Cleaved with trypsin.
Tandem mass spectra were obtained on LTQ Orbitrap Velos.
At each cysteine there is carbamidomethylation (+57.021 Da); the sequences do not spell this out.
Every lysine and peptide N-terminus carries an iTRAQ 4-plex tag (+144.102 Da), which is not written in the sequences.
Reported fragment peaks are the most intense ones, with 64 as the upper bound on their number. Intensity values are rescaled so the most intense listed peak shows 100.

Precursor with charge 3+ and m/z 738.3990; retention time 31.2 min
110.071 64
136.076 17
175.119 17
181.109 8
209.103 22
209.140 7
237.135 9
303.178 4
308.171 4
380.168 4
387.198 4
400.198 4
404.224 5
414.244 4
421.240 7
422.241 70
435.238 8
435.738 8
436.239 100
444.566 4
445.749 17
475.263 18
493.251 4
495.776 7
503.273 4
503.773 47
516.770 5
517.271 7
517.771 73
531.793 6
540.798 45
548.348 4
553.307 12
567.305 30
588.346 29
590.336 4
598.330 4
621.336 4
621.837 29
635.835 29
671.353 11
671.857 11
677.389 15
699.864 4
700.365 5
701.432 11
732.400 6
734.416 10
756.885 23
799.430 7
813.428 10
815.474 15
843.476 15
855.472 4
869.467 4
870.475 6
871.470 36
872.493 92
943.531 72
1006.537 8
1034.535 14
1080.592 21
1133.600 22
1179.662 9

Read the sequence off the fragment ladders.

The precursor appears at m/z 738.3990 with charge 3+; its neutral mass is 2212.175 Da.

From the C-terminus, the y series, with water plus one proton (19.018) as its origin:
y1 175.119: +156.101 = R
y2 303.178: +128.059 = Q
y3 404.224: +101.046 = T
y4 475.263: +71.039 = A
y5 588.346: +113.083 = L/I
y6 701.432: +113.086 = L/I
y7 815.474: +114.042 = N
y8 872.493: +57.019 = G
y9 943.531: +71.038 = A
y10 1080.592: +137.061 = H
y11 1179.662: +99.070 = V
Gap between the last y ion and the whole peptide (MH+): 1033.52 = unidentified residues

The b series goes from the N-terminus, and its starting value is a proton (1.007):
b2 548.348: +547.341 = perhaps K(+144.10) + M, after taking off the terminal +144.10 (order unknown)
b3 677.389: +129.041 = E
b4 734.416: +57.027 = G
b5 871.470: +137.054 = H
b6 1034.535: +163.065 = Y
b7 1133.600: +99.065 = V

So far the sequence reads <547.341>EGHYVHAGNLLATQR, with masses in place of the unread parts. Mass does not tell L from I, so L stands for either.

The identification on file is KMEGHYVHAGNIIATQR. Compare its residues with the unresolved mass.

[+144.1021]-K[+144.1021]M weighs 547.340, for the gap of 547.341.
Whole peptide: calculated 2212.178 Da, measured 2212.175.

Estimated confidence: high
Peaks accounted for: [(110.071, "imm. H"), (136.076, "imm. Y"), (175.119, "y1"), (181.109, "internal HA-CO"), (209.103, "internal HA"), (209.140, "internal VH-CO"), (237.135, "internal VH"), (303.178, "y2"), (308.171, "internal VHA"), (380.168, "internal HAGN"), (387.198, "y3-NH3"), (400.198, "internal HYV"), (404.224, "y3"), (436.239, "b5++"), (475.263, "y4"), (517.771, "b6++"), (531.793, "y10-H2O++"), (540.798, "y10++"), (548.348, "b2"), (567.305, "b7++"), (588.346, "y5"), (590.336, "y11++"), (635.835, "b8++"), (671.353, "b9++"), (671.857, "b9++ 13C"), (677.389, "b3"), (699.864, "b10++"), (700.365, "b10++ 13C"), (701.432, "y6"), (732.400, "prec-H2O+++"), (734.416, "b4"), (756.885, "b11++"), (813.428, "b12++"), (815.474, "y7"), (843.476, "a5"), (855.472, "y8-NH3"), (871.470, "b5"), (872.493, "y8"), (943.531, "y9"), (1006.537, "a6"), (1034.535, "b6"), (1080.592, "y10"), (1133.600, "b7"), (1179.662, "y11")]